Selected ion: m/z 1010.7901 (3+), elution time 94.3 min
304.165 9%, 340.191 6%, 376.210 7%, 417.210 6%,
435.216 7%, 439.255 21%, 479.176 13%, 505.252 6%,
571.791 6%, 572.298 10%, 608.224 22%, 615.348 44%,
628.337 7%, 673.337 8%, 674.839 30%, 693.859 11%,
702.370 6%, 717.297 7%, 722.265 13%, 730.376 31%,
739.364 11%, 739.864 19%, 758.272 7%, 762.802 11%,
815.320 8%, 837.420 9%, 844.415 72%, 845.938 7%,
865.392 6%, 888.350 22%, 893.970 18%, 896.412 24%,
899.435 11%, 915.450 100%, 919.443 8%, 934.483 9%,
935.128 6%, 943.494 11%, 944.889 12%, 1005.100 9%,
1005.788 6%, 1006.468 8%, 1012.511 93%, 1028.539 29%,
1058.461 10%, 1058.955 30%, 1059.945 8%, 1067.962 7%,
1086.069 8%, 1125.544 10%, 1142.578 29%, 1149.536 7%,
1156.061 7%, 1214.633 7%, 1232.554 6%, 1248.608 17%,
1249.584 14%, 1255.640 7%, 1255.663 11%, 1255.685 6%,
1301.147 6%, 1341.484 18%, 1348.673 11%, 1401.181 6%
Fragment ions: 304.165: y(2), 479.176: b(4), 571.791: y(10)^2+, 608.224: b(5), 615.348: y(5), 628.337: y(11)^2+, 722.265: b(6), 730.376: y(6), 844.415: y(7), 915.450: y(8), 943.494: y(16)-NH3^2+, 1005.100: precursor-NH3^3+, 1028.539: y(9), 1125.544: y(10)-NH3, 1142.578: y(10), 1255.663: y(11), 1341.484: b(12)
Candidates, best first:
1. SDFEENGSM[+15.9949]DNVC[+71.0371]LFLNLANDPTIER (prob. 0.90)
PTMs: oxidation on M9 and propionamide on C13
Calculated monoisotopic mass: 3029.3383 Da
Precursor mass error: +3.4 ppm
Bonds covered: 12 of 25
Source protein: V-type proton ATPase subunit B, brain isoform (ATP6V1B2, P21281)
Location: 246-271
Measured neutral mass: 3029.348 Da
Order taken from the database: S1-E4, G7-V12, C13-F15, P22-I24, E25-R26

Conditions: Derived from Homo sapiens. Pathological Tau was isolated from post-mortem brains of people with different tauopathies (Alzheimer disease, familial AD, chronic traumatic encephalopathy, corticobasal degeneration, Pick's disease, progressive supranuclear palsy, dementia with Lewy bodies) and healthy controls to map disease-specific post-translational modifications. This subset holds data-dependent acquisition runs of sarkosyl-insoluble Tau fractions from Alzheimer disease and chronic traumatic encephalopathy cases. Conditions of this sample: material: cerebral cortex; clinical group: chronic traumatic encephalopathy; extract: sarkosyl-insoluble fraction. Proteins were subjected to digestion with trypsin. MS used: timsTOF Pro.